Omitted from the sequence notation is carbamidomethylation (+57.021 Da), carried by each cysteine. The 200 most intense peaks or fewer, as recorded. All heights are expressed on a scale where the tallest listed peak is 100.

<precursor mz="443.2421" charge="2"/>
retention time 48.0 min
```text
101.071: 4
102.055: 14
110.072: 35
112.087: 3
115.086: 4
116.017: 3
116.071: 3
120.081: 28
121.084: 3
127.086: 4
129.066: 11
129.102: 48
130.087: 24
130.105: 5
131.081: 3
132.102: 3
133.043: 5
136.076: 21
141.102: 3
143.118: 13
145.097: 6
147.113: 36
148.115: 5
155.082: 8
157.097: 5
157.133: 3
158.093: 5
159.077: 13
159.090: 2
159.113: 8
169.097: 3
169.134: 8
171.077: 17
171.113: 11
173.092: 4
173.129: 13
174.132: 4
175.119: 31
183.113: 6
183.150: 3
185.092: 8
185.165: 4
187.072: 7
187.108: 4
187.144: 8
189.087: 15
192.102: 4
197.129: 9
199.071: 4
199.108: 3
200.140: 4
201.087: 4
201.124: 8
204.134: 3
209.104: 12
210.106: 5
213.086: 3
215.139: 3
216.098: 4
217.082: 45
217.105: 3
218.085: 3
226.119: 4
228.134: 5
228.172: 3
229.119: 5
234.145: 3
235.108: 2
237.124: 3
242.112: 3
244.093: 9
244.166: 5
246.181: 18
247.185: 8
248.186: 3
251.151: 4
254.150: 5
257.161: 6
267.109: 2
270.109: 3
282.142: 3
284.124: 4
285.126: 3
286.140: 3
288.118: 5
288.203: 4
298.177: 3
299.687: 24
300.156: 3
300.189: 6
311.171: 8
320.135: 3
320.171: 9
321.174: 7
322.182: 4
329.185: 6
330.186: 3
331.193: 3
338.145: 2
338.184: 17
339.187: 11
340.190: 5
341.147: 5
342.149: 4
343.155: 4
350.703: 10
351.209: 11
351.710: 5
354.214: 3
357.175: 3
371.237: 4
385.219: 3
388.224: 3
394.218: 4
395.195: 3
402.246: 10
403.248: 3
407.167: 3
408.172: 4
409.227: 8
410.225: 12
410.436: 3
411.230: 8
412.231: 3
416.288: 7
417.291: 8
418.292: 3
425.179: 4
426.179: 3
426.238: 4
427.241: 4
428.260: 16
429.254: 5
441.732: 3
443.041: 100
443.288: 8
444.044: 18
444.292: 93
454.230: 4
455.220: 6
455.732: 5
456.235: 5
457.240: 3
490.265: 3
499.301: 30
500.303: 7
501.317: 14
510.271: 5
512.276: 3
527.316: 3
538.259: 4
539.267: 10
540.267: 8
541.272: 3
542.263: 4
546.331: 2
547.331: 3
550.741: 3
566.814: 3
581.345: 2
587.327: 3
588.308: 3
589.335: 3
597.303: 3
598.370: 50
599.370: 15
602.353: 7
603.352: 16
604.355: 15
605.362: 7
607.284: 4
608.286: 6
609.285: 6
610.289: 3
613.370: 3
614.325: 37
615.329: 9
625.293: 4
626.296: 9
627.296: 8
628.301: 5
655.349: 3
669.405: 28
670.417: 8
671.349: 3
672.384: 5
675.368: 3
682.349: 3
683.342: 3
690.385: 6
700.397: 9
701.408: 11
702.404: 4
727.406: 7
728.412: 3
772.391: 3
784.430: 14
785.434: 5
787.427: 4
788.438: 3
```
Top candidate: TDAPVNIR
Conf.: confident, 99%
Modifications: none
Monoisotopic mass: 884.4716 Da
Matched intensity: 18%
Backbone bonds with an ion: 7 of 7
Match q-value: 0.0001
Source protein: Uncharacterized protein (DPMN_191617, A0A9D3Y5I0)
Protein positions: 351-358
Peak assignments: {"112.087": "R-NH3 immonium", "158.093": "y_1-NH3", "175.119": "y_1", "189.087": "a_2", "199.071": "b_2-H2O", "217.082": "b_2", "218.085": "b_2+i", "270.109": "b_3-H2O", "284.124": "int DAP", "288.118": "b_3", "288.203": "y_2", "299.687": "y_5^2", "300.189": "y_5^2+i", "311.171": "int PVN", "385.219": "y_3-NH3", "402.246": "y_3", "403.248": "y_3+i", "501.317": "y_4", "581.345": "y_5-NH3", "598.370": "y_5", "599.370": "y_5+i", "669.405": "y_6", "784.430": "y_7", "785.434": "y_7+i"}
Probably mixed in: SIHAESPGEGIVK/3 at m/z 441.90, with y_1 147.113, b_2 201.124, y_2 246.181, b_3 338.184, y_4 416.288, b_5 538.259, y_6 602.353, b_6 625.293

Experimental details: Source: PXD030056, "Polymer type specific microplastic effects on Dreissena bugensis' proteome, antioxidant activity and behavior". Derived from Dreissena rostriformis bugensis. Sample conditions: material: digestive gland. Peptides were produced with trypsin as the protease. Note that the instrument was Q Exactive HF-X.